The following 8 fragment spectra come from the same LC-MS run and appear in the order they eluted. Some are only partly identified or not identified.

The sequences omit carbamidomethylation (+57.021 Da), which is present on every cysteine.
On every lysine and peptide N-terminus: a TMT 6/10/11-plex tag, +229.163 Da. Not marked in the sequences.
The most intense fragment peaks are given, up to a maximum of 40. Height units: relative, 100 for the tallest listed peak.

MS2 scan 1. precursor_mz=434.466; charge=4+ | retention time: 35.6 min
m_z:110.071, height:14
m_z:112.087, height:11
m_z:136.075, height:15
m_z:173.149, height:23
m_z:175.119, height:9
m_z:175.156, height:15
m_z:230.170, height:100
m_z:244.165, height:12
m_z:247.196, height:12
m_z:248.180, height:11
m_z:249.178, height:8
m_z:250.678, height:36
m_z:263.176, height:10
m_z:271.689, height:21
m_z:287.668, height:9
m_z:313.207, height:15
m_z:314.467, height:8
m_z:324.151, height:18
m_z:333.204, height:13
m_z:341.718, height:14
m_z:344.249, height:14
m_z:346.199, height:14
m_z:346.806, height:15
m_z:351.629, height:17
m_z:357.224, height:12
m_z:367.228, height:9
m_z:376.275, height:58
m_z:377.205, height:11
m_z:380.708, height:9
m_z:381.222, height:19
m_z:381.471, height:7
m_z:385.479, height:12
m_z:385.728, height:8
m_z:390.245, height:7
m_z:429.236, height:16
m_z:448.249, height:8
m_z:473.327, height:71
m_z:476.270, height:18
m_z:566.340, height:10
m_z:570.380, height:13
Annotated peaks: none
ID: none found

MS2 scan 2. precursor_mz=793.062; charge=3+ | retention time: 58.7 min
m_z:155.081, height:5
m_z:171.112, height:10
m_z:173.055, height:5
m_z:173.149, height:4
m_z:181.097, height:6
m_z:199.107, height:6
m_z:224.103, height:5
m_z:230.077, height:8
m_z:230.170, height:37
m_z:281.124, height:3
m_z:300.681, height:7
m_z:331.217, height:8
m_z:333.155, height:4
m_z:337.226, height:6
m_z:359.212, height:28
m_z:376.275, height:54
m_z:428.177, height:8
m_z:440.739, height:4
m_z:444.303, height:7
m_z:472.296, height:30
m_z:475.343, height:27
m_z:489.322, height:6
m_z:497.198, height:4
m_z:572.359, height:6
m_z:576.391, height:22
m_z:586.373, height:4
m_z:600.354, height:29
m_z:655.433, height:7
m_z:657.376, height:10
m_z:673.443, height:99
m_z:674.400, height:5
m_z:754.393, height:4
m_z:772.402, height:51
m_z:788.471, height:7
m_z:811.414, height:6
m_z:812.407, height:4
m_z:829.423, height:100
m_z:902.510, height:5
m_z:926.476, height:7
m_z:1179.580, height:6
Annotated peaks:
  376.275 y1 +K
  475.343 y2 +V
  576.391 y3 +T
  673.443 y4 +P
  337.226 y4++
  788.471 y5 +D
  902.510 y6 +N
  359.212 b1 +E
  472.296 b2 +L
  600.354 b3 +Q
  657.376 b4 +G
  772.402 b5 +D
  829.423 b6 +G
  926.476 b7 +P
  655.433 y4-H2O
  754.393 b5-H2O
  811.414 b6-H2O
  1179.580 b10-H3PO4
  331.217 a1
  444.303 a2
  572.359 a3
  155.081 int. GP
  171.112 int. PT-CO
  173.055 int. GD
  181.097 int. PT-H2O
  199.107 int. PT
  230.077 int. ND
  428.177 int. PTND
  230.170 intact tag
ID: ELQGDGPPSS(+79.97)PTNDPTVK [more likely than not, 70%]; or ELQGDGPPS(+79.97)SPTNDPTVK [less likely, 20%]; or ELQGDGPPSSPT(+79.97)NDPTVK [less likely, 5%]
Positional isomers that this scan does not fully resolve.

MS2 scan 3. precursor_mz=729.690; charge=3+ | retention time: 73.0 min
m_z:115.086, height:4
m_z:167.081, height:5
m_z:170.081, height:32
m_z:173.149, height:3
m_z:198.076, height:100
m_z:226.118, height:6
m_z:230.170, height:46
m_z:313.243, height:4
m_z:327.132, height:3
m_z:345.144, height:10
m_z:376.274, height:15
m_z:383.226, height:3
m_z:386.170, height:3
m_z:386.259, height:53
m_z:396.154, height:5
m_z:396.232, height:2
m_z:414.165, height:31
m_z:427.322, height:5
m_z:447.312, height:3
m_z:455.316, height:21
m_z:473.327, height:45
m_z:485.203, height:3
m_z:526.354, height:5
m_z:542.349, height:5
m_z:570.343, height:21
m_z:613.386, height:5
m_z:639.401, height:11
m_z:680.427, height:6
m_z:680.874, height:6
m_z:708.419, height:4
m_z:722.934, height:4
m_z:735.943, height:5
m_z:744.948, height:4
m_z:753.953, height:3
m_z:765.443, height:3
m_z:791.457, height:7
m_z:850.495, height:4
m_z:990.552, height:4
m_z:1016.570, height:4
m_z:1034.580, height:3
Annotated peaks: none
ID: no reliable match

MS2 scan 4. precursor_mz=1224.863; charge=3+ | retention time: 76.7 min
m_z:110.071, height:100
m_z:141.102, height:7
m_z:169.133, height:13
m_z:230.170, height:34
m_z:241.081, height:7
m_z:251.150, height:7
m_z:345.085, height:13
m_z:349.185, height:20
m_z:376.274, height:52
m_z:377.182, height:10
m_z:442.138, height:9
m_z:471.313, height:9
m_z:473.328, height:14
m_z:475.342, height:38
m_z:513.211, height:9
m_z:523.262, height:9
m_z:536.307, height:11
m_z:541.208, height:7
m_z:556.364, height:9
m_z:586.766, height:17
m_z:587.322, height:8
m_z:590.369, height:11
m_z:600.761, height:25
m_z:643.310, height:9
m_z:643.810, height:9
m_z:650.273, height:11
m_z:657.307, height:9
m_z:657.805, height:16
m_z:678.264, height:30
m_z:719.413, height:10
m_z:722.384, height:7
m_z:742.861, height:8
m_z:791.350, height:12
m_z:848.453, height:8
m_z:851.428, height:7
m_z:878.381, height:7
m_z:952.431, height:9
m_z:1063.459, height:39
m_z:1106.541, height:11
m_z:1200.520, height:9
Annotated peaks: none
ID: none found

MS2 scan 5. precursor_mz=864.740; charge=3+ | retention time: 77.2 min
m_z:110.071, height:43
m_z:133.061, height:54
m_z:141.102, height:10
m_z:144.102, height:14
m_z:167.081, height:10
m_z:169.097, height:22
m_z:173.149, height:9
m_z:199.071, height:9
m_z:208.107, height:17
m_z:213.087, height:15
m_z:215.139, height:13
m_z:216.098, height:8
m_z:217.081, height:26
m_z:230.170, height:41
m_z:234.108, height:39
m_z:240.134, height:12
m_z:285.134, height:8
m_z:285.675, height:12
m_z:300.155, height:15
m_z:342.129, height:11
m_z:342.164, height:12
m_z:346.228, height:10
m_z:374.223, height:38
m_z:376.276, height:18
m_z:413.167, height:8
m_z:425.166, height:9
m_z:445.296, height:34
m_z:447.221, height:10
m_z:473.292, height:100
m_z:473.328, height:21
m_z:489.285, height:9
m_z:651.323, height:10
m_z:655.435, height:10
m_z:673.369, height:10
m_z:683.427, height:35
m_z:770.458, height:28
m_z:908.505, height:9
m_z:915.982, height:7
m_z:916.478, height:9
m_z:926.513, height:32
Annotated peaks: none
ID: none found

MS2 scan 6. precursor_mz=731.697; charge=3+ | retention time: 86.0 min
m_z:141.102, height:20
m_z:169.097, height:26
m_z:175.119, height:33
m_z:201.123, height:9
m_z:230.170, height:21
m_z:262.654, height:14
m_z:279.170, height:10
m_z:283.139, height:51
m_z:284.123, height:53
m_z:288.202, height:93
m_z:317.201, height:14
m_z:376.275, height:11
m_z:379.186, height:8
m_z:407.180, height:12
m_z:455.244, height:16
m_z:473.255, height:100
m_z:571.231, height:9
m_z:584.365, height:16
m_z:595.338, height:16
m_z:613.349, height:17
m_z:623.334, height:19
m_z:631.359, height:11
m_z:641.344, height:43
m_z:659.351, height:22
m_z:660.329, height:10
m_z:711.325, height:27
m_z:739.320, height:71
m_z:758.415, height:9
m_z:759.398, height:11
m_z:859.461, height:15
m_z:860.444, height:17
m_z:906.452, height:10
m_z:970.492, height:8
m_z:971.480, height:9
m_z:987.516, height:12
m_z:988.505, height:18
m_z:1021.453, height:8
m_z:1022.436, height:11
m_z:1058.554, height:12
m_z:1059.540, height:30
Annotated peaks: none
ID: no reliable match

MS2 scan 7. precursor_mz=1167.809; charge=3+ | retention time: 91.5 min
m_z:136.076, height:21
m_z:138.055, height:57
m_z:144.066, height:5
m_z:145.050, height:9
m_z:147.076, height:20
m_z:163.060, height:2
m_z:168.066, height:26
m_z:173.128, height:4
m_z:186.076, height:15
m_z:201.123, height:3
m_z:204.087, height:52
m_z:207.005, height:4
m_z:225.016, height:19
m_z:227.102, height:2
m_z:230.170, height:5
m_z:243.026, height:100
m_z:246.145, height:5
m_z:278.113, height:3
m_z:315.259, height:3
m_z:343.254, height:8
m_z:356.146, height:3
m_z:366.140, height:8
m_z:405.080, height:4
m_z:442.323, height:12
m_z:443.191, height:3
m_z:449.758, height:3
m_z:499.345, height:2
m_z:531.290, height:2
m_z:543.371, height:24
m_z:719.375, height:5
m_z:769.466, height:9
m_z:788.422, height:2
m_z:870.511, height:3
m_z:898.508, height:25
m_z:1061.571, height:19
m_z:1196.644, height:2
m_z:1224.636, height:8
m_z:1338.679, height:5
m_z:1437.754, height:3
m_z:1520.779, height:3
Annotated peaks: none
ID: none found

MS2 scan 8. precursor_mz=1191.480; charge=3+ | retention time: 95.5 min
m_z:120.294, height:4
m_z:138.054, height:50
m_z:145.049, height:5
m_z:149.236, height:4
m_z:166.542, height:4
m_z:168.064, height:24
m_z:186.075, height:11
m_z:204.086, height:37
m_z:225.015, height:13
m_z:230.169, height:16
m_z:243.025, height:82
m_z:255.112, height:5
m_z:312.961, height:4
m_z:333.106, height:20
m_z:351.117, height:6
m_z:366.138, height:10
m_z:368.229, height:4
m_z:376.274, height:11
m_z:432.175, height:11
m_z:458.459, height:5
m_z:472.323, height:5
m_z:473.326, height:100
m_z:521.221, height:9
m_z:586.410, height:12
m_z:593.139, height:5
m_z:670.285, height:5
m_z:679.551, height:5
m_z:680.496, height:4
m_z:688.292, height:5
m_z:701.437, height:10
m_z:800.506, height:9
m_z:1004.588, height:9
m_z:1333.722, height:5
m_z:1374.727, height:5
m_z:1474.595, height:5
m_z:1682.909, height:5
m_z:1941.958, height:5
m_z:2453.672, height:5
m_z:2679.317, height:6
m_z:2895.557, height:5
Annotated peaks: none
ID: no confident match

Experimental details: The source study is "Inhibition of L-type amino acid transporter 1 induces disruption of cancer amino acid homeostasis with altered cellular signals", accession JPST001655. The biological source of the sample is Homo sapiens. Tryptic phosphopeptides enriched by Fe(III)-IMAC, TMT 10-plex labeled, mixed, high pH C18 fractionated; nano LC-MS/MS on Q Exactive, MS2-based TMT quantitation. Conditions of this sample: material: biliary tract cancer cells; strain: KKU-100; time: 15 min; extract: Fe(III)-IMAC phosphopeptide enrichment. Protease used: trypsin. The peptides were measured on Q Exactive.